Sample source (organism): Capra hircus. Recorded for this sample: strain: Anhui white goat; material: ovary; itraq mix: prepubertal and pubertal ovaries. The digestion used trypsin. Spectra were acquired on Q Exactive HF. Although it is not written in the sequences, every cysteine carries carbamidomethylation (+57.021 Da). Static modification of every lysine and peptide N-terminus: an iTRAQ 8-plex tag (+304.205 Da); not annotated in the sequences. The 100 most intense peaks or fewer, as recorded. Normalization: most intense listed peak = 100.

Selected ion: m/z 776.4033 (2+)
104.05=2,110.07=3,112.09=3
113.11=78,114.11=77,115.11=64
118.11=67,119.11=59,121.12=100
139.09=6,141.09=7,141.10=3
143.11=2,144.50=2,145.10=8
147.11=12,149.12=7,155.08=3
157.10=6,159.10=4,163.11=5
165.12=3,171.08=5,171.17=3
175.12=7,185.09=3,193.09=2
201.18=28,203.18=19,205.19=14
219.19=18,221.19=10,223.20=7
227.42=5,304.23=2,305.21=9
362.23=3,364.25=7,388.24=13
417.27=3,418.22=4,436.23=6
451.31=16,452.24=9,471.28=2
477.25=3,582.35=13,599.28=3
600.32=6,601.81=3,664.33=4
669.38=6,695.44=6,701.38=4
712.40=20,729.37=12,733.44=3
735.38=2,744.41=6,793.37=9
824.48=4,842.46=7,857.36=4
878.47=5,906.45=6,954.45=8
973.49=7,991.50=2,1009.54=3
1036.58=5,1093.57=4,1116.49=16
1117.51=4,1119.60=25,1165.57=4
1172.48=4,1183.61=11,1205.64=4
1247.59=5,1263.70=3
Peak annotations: 451.31 y1 +K; 582.35 y2 +M; 695.44 y3 +I; 824.48 y4 +E; 452.24 b1 +M[+15.9949]; 599.28 b2 +M[+15.9949]; 857.36 b4 +EE; 664.33 b3-CH4SO; 793.37 b4-CH4SO; 906.45 b5-CH4SO; 104.05 immonium M; 305.21 intact tag; 113.11 tag reporter; 114.11 tag reporter; 115.11 tag reporter; 118.11 tag reporter; 119.11 tag reporter; 121.12 tag reporter
Assignment: M[+15.9949]M[+15.9949]EEIMK
Certainty: 90%
Next best: none found
Molecular formula: C51[13C]14H114N14[15N]2O20S3
Theoretical neutral mass: 1550.7968 Da
Matched intensity: 56%
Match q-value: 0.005